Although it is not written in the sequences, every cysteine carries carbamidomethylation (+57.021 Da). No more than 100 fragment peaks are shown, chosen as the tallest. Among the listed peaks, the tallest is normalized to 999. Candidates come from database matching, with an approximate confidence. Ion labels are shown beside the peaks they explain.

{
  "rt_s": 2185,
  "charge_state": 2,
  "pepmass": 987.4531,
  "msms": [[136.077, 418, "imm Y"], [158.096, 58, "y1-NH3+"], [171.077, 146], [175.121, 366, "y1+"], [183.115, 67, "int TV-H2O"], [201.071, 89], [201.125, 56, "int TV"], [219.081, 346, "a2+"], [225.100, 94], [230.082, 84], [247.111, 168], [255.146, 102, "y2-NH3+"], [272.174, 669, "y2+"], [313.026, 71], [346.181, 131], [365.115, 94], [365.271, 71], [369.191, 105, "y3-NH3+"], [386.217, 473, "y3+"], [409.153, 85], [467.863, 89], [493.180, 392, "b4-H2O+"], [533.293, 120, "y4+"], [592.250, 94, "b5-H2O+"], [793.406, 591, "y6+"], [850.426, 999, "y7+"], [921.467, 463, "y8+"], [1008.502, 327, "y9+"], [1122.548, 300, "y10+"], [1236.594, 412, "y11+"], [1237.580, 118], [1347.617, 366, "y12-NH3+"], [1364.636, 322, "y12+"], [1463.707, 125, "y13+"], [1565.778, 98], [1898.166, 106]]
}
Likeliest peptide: N[Deamidated]MYTVQNNSAGPYFNPR
Confidence in the match: 99%
PTMs: deamidation on N1 | Chemical formula: C86H124N24O28S | Calculated monoisotopic mass: 1972.8738 Da | Bond coverage: 12 of 16 | From protein: Zinc finger matrin-type protein 3 (ZMAT3, Q9HA38) | Residues: 211-227 | Taxon: Homo sapiens | Order not shown by the fragments: N1-T4, P12-Y13

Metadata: Sample origin: Homo sapiens. The protease used was trypsin. Fragmentation mode: HCD.